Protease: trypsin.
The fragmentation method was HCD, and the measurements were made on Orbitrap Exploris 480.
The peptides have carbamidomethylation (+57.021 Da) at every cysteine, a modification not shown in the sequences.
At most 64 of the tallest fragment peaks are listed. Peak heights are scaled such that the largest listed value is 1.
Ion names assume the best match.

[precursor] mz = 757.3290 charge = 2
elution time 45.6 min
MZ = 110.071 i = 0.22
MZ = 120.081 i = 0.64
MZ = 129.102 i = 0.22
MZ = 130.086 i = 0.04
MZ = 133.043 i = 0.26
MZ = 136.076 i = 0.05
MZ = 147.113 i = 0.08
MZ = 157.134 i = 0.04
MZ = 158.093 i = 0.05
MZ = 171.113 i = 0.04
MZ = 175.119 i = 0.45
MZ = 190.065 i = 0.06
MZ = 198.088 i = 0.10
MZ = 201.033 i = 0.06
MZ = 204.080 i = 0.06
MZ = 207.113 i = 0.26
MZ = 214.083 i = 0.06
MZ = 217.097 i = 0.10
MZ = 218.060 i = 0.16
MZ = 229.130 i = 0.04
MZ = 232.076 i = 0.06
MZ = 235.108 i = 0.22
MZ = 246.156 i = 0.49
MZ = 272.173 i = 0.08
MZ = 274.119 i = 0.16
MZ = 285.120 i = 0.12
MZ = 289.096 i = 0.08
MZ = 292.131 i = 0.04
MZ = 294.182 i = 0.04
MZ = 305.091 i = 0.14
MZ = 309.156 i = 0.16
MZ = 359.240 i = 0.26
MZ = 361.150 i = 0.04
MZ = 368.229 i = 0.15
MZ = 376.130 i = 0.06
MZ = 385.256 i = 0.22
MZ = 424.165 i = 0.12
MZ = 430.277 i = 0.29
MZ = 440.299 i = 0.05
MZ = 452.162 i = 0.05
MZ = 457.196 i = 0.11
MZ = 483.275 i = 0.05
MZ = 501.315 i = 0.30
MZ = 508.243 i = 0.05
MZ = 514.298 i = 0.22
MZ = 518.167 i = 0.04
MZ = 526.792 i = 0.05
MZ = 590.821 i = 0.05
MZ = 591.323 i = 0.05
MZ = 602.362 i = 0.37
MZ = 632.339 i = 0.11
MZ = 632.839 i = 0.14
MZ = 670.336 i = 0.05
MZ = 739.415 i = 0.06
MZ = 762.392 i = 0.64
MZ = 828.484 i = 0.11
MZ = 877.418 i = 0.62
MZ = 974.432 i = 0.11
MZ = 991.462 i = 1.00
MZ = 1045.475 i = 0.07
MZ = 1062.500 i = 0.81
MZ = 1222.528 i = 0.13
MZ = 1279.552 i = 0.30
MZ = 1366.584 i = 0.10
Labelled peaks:
- 120.081: imm(F)
- 133.043: imm(C(cam))
- 158.093: y1-NH3
- 175.119: y1
- 190.065: int(GC-CO)
- 204.080: int(CA-CO)
- 207.113: a2
- 217.097: b2-H2O
- 218.060: int(GC)
- 229.130: y2-NH3
- 232.076: int(CA)
- 235.108: b2
- 246.156: y2
- 274.119: b3-H2O
- 289.096: int(GCA)
- 292.131: b3
- 305.091: int(SGC)
- 359.240: y3
- 376.130: int(SGCA)
- 424.165: a4
- 430.277: y4
- 452.162: b4
- 501.315: y5
- 602.362: y6
- 762.392: y7
- 877.418: y8
- 974.432: y9-NH3
- 991.462: y9
- 1045.475: y10-NH3
- 1062.500: y10
- 1222.528: y11
- 1279.552: y12
- 1366.584: y13
Suggested sequence: FSGCANDCTAAIAR (99%)
PTMs: only the fixed ones; Elemental formula: C60H96N20O22S2; Calculated mass: 1512.6449 Da; Error: -1.0 ppm; Observed mass: 1512.643 Da; Residues whose order the peaks leave open: none